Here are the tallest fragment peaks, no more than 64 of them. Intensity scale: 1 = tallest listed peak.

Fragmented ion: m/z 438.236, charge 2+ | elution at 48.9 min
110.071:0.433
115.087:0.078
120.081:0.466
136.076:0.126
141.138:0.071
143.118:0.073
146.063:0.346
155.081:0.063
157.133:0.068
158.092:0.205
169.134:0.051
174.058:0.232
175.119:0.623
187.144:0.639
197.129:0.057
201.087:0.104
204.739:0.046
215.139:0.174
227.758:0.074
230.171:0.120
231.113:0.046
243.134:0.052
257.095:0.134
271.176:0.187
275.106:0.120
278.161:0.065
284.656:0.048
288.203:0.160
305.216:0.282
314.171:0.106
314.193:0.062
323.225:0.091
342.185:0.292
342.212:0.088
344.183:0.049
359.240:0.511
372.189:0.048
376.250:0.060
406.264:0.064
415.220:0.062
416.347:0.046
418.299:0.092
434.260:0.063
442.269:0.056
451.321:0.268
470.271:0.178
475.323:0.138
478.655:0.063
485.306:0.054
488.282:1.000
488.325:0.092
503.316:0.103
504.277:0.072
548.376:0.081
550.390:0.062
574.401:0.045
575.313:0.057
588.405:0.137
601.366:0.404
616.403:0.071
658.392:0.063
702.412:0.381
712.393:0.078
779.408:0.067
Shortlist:
  [Acetyl]-MTLEAIR (very high)
Modified residues: acetylation on the N-terminus
Chemical formula: C37H66N10O12S
Matched intensity: 57%
Cleavages seen: 6 of 6
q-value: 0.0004
From protein: Methylthioribose-1-phosphate isomerase (MRI1, Q9BV20)
Organism: Homo sapiens
Measured neutral mass: 874.457 Da
Assigned peaks:
  175.119 y1
  288.203 y2
  359.240 y3
  488.282 y4
  601.366 y5
  702.412 y6
  174.058 b1
  275.106 b2
  158.092 y1-NH3
  271.176 y2-NH3
  342.212 y3-NH3
  470.271 y4-H2O
  257.095 b2-H2O
  146.063 a1
  187.144 int(TL-CO)
  197.129 int(TL-H2O)
  201.087 int(EA)
  215.139 int(TL)
  243.134 int(LE)
  314.171 int(LEA)
  344.183 int(TLE)
  415.220 int(TLEA)

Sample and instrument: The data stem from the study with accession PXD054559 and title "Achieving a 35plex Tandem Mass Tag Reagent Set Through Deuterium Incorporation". The sample comes from Homo sapiens. The proteins underwent trypsin digestion. The experiment used HCD for fragmentation.